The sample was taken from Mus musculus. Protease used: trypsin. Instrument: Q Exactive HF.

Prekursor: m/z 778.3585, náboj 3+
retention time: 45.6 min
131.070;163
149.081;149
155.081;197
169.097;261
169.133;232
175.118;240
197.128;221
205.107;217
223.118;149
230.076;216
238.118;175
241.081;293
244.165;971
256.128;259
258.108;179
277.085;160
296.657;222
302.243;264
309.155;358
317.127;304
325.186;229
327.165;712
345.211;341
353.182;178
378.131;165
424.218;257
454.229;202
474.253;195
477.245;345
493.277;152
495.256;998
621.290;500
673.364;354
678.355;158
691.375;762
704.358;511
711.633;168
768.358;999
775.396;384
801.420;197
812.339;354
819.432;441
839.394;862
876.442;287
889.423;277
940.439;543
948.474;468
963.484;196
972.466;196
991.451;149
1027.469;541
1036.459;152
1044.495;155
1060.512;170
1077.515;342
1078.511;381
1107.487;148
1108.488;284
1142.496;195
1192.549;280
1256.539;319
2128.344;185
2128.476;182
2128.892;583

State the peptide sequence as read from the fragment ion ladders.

Charge 3+ and m/z 778.3585 put the neutral mass of the precursor at 2332.054 Da.

y series read C-terminus first; origin at water plus a proton (19.018):
y2 244.165: +225.147 = a gap consistent with K + P
y3 345.211: +101.046 = T
y4 474.253: +129.042 = E
y5 621.290: +147.037 = M(+15.99)
y6 768.358: +147.068 = F
y7 839.394: +71.036 = A
y8 940.439: +101.045 = T
y9 1027.469: +87.030 = S
y10 1142.496: +115.027 = D
y11 1256.539: +114.043 = N
Last y ion to whole peptide (MH+): 1076.52 = residues left unassigned

In the b series, reading runs from the N-terminus and begins at a proton (1.007):
b2 169.097: +168.090 = a gap consistent with A + P
b4 327.165: +158.068 = a gap consistent with A + S, or G + T
b5 424.218: +97.053 = P
b6 495.256: +71.038 = A
b8 691.375: +196.119 = a gap consistent with P + V
b9 819.432: +128.057 = Q
b10 948.474: +129.042 = E
b11 1077.515: +129.041 = E

These singly charged ions give only part of the sequence: <gap 168.090><gap 158.068>PA<gap 196.119>QEENDSTAFM[Oxidation]ET<gap 225.147>.

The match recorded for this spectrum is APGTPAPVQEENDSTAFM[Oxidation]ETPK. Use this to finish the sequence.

- AP: calculated 168.090, observed 168.090
- GT: calculated 158.069, observed 158.068
- PV: calculated 196.121, observed 196.119
- PK: calculated 225.148, observed 225.147
Whole peptide: calculated 2332.053 Da, measured 2332.054.

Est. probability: 95%
Ion assignments: 768.358 = y6, 495.256 = b6, 244.165 = y2, 839.394 = y7, 691.375 = b8, 327.165 = b4, 940.439 = y8, 1027.469 = y9, 704.358 = y6-CH4SO, 621.290 = y5, 948.474 = b10, 819.432 = b9, 775.396 = y7-CH4SO, 1078.511 = b11 isotope, 309.155 = b4-H2O, 673.364 = b8-H2O, 477.245 = b6-H2O, 1077.515 = b11, 345.211 = y3, 1256.539 = y11, 876.442 = y8-CH4SO, 1192.549 = y11-CH4SO, 169.097 = b2, 256.128 = internal-PGT, 424.218 = b5, 169.133 = internal-PV-CO, 325.186 = internal-PVQ, 197.128 = internal-PV, 230.076 = internal-ND, 454.229 = internal-PVQE, 155.081 = internal-PG, 801.420 = b9-H2O, 474.253 = y4, 1142.496 = y10, 258.108 = internal-QE, 353.182 = internal-PGTP, 238.118 = internal-PGT-H2O, 378.131 = internal-M[Oxidation]ET, 277.085 = internal-M[Oxidation]E, 493.277 = internal-PAPVQ